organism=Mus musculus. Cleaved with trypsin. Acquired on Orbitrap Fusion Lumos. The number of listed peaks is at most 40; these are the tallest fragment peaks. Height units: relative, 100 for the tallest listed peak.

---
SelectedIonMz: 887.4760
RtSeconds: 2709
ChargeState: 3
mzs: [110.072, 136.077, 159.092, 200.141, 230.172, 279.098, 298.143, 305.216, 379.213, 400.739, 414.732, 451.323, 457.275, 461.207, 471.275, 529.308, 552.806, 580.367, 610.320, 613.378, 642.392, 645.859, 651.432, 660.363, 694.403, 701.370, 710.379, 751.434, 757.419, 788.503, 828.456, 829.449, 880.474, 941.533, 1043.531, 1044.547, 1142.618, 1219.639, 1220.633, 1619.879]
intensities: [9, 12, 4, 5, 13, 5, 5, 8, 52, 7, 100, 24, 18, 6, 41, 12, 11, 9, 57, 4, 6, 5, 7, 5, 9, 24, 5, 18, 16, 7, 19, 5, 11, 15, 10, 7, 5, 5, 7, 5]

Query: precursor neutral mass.
That works out to 2659.406 Da: (m/z − 1.00728) × 3.

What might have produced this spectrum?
{"(tmtpro)-SHLDAIYDVTVVYEGNEK(tmtpro)": "high"}

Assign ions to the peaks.
imm(H) 110.072 | imm(Y) 136.077 | int YD 279.098 | intact tag 305.216 | b4++ 379.213 | b5++ 414.732 | y1+ 451.323 | b6++ 471.275 | b2+ 529.308 | b7++ 552.806 | y2+ 580.367 | b8++ 610.320 | b3+ 642.392 | y3+ 694.403 | b10-H2O++ 701.370 | b10++ 710.379 | y4+ 751.434 | b4+ 757.419 | b5+ 828.456 | y5+ 880.474 | b6+ 941.533 | y6+ 1043.531 | b8+ 1219.639 | b8+ iso1 1220.633

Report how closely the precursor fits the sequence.
The calculated value is m/z 887.4736, and the resulting error is +2.7 ppm.

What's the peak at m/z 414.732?
At m/z 414.732: b5++, corresponding to the first 5 residues (SHLDA), charge 2+.

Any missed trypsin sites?
None present.

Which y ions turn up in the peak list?
y1, y2, y3, y4, y5 and y6.